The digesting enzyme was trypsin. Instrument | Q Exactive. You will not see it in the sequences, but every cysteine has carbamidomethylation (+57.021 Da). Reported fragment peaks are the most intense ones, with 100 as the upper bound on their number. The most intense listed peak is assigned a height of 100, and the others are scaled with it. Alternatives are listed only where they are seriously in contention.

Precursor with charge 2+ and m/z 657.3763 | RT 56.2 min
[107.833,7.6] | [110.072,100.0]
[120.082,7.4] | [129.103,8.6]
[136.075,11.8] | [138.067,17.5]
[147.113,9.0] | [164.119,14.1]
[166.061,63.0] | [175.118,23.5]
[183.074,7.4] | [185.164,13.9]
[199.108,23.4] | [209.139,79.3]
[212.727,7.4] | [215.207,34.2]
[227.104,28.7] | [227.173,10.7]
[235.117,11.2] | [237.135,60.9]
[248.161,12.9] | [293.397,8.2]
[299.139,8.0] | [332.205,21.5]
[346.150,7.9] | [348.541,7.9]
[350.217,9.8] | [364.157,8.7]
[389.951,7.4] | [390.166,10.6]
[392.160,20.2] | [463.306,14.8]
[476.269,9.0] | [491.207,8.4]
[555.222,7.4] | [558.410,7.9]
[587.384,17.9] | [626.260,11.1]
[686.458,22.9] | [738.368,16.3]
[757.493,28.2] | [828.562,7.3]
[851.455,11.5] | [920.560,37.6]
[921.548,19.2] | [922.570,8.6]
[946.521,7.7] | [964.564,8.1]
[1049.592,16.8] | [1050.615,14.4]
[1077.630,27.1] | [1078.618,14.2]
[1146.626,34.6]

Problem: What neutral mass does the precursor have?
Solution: The m/z less the proton mass (1.00728), all multiplied by 2, is 1312.738 Da.

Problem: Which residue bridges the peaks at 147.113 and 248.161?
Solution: A residue mass of 101.048, that of threonine (T), matches the observed gap of 101.048.

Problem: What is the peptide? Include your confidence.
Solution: HVLIIFDDLTK
Reliability: 0.99
Could also be: none found

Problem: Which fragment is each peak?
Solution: 147.113: y1; 248.161: y2; 476.269: y4; 738.368: y6; 851.455: y7; 1077.630: y9; 237.135: b2; 350.217: b3; 463.306: b4; 129.103: y1-18; 946.521: y8-18; 332.205: b3-18; 209.139: a2; 110.072: imm H; 120.082: imm F

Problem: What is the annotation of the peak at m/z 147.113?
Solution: m/z: 147.113 | Ion: y1 | Description: the last residue (K), charge 1+